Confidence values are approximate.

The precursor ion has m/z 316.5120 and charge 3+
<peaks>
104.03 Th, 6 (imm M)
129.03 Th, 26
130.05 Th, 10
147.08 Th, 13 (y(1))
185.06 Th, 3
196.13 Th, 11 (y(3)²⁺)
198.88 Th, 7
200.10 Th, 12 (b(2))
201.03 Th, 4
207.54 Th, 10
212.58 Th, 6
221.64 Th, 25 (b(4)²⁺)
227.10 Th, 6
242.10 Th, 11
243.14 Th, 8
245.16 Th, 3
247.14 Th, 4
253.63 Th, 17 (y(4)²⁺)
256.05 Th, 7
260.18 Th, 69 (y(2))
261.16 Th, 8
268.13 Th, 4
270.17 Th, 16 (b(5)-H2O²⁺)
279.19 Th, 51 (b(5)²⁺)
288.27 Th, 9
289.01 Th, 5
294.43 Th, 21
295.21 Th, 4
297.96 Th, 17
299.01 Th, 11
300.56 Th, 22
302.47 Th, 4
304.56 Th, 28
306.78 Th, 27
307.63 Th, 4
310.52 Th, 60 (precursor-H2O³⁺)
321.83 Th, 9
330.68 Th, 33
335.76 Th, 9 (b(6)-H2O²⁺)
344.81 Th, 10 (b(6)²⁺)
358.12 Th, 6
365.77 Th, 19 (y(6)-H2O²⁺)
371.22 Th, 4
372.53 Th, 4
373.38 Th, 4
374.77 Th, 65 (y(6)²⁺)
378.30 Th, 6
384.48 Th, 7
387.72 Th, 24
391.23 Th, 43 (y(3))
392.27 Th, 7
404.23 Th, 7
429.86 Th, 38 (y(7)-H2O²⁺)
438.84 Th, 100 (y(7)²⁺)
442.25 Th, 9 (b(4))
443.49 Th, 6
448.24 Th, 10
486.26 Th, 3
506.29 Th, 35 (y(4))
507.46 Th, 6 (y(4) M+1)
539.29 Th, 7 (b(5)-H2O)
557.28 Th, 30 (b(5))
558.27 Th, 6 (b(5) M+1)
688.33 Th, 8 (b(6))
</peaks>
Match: AKIEDMIK (confidence 99%)
Modifications: none
Molecular formula: C41H74N10O13S
Theoretical neutral mass: 946.5158 Da
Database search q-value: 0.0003
Measured neutral mass: 946.514 Da

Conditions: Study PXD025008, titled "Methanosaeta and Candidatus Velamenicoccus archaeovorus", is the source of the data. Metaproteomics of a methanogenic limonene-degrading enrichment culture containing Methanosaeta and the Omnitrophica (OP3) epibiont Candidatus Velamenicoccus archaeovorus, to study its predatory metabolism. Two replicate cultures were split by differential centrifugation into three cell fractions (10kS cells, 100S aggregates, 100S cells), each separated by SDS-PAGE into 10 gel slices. Sample details: run type: fraction series; organism: Methanosaeta and Candidatus Velamenicoccus archaeovorus (enrichment culture); material: cells; medium: methanogenic medium with limonene as carbon source; fraction: gel slice 10. Digestion enzyme: trypsin. Fragmentation by CID; spectra measured on LTQ Orbitrap Velos. MS2 resolution: low (0.5 m/z tolerance).